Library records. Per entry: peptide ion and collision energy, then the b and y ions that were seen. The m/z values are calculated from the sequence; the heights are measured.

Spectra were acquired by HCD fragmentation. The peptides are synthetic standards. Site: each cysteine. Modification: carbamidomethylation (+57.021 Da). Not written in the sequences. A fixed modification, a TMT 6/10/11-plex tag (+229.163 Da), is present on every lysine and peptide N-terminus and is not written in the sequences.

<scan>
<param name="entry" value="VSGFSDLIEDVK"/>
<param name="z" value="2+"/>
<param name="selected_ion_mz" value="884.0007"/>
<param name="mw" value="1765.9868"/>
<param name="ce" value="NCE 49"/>
<mz>329.239 376.276 416.271 473.292 475.344 590.371 620.361 707.393 719.414 822.419 832.498 935.504 945.582 1048.588 1147.641 1177.630 1292.657</mz>
<int>96 71 47 42 68 11 16 9 8 100 4 13 3 4 1 1 5</int>
<assignment>"b1" "y1" "b2" "b3" "y2" "y3" "b4" "b5" "y4" "b6" "y5" "b7" "y6" "b8" "y8" "b9" "b10"</assignment>
</scan>

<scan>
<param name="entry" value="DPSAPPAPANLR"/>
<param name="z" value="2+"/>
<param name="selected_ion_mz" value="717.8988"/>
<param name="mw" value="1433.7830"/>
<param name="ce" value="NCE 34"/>
<mz>175.119 288.203 345.197 369.716 418.243 442.250 529.282 545.804 570.336 600.319 697.372 738.426 835.478 865.462 906.516 993.548 1033.552 1090.600 1147.594 1260.679</mz>
<int>15 3 100 2 10 2 11 2 7 40 4 9 47 16 6 4 1 86 3 3</int>
<assignment>"y1" "y2" "b1" "y7 2+" "y8 2+" "b2" "b3" "y11 2+" "y5" "b4" "b5" "y7" "y8" "b7" "y9" "y10" "b9" "y11" "b10" "b11"</assignment>
</scan>

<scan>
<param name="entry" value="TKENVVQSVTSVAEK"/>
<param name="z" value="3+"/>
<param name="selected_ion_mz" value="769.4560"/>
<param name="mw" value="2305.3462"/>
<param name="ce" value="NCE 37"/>
<mz>331.218 344.742 376.276 409.263 466.284 505.318 515.818 565.353 576.355 629.382 672.898 675.424 688.476 722.432 745.425 762.456 772.956 816.472 817.518 863.504 901.525 931.561 962.572 1030.630 1049.604 1129.698 1177.663 1257.757 1276.731 1344.789 1443.857</mz>
<int>11 3 73 16 80 42 93 89 91 100 70 34 2 16 2 47 11 4 5 68 2 15 13 18 22 19 11 5 4 4 2</int>
<assignment>"b1" "b2 2+" "y1" "b3 2+" "b4 2+" "y2" "b5 2+" "b6 2+" "y3" "b7 2+" "b8 2+" "y4" "b2" "b9 2+" "y12 2+" "y5" "b10 2+" "b11 2+" "b3" "y6" "b13 2+" "b4" "y7" "b5" "y8" "b6" "y9" "b7" "y10" "b8" "b9"</assignment>
</scan>

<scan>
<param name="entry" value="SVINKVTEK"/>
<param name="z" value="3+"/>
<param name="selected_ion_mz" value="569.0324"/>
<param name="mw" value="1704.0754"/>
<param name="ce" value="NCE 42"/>
<mz>317.202 376.276 416.271 500.831 505.318 529.355 531.850 550.366 588.871 600.889 606.366 643.398 645.413 665.411 694.948 705.434 1176.735</mz>
<int>62 100 63 33 31 40 12 25 21 10 60 23 25 13 15 38 6</int>
<assignment>"b1" "y1" "b2" "b5 2+" "y2" "b3" "y5 2+" "b6 2+" "y6 2+" "b7 2+" "y3" "b4" "y7 2+" "b8 2+" "y8 2+" "y4" "y6"</assignment>
</scan>

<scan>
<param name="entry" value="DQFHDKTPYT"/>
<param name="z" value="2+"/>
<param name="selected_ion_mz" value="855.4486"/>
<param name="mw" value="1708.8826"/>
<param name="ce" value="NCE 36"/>
<mz>283.129 345.197 380.182 473.256 481.229 545.790 615.338 619.324 620.324 665.861 714.388 757.383 795.919 838.487 872.410 953.514 1090.573 1229.668 1237.641 1330.716 1365.700</mz>
<int>9 84 12 57 4 3 62 3 42 59 6 29 28 45 100 17 13 5 4 2 4</int>
<assignment>"y2" "b1" "y3" "b2" "y4" "y7 2+" "b6 2+" "y8 2+" "b3" "b7 2+" "b8 2+" "b4" "b9 2+" "y5" "b5" "y6" "y7" "b6" "y8" "b7" "y9"</assignment>
</scan>